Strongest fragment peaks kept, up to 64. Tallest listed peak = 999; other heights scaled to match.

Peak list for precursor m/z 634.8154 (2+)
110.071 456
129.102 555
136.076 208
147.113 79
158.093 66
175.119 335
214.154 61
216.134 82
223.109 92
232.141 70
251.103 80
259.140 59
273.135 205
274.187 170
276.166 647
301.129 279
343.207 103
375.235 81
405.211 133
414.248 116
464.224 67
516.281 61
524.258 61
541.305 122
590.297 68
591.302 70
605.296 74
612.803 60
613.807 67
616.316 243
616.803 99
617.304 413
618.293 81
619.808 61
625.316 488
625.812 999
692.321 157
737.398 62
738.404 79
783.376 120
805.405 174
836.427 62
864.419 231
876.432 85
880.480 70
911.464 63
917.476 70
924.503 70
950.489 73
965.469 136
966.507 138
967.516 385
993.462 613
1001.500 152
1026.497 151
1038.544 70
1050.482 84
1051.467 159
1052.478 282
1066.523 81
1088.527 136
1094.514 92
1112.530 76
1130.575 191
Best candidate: YSGRLSAEETR
How sure: weak
Alternatives: YSGRISAEETR (weak)
Interpreted peaks (top candidate):
* 175.119 = y1
* 276.166 = y2
* 405.211 = y3
* 605.296 = y5
* 692.321 = y6
* 805.405 = y7
* 251.103 = b2
* 464.224 = b4
* 864.419 = b8
* 993.462 = b9
* 1094.514 = b10
* 158.093 = y1-NH3
* 259.140 = y2-NH3
* 1001.500 = y9-NH3
* 1088.527 = y10-NH3
* 223.109 = a2
* 836.427 = a8
* 965.469 = a9
* 1066.523 = a10
* 625.812 = precursor-H2O++
* 414.248 = internal-SGRL
* 136.076 = immonium Y

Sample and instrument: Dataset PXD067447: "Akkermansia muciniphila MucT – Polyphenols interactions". Taxon: Akkermansia muciniphila ATCC BAA-835. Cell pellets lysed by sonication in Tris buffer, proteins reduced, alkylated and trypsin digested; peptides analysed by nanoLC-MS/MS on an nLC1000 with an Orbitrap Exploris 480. Sample conditions: strain: MucT (ATCC BAA-835); material: cells; medium: basal medium; treatment: vehicle control; time: 12 h. Proteins were proteolysed with trypsin. Fragmentation by HCD; spectra measured on Orbitrap Exploris 480.